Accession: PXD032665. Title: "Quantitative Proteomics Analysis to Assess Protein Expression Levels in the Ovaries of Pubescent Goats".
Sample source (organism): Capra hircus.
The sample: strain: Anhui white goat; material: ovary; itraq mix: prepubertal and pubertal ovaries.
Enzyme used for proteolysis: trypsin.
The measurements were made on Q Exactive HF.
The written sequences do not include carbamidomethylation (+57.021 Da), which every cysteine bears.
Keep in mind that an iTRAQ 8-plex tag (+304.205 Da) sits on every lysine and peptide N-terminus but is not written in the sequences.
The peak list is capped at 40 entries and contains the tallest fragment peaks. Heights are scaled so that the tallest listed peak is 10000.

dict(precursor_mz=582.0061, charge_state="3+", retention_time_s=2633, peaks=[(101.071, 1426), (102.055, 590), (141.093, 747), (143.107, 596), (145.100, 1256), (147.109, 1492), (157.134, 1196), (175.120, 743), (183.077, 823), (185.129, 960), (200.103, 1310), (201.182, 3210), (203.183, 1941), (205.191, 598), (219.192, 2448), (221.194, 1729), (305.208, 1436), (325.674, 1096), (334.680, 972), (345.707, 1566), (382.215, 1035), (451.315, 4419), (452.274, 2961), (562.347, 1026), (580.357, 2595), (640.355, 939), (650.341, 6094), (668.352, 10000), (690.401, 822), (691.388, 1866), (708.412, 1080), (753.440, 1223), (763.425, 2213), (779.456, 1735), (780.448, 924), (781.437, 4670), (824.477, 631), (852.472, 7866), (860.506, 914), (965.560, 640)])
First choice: FESIAIAQEK, high
Precursor error: -3.6 ppm
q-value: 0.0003
Measured neutral mass: 1742.996 Da
Order not fixed by the main ion series: E2-S3
Labelled peaks: 451.315 y1, 580.357 y2, 708.412 y3, 779.456 y4, 452.274 b1, 668.352 b3, 781.437 b4, 852.472 b5, 965.560 b6, 562.347 y2-H2O, 690.401 y3-H2O, 691.388 y3-NH3, 345.707 y3-H2O++, 650.341 b3-H2O, 763.425 b4-H2O, 640.355 a3, 753.440 a4, 824.477 a5, 157.134 internal IA-CO, 185.129 internal IA, 200.103 internal AQ, 101.071 imm Q, 102.055 imm E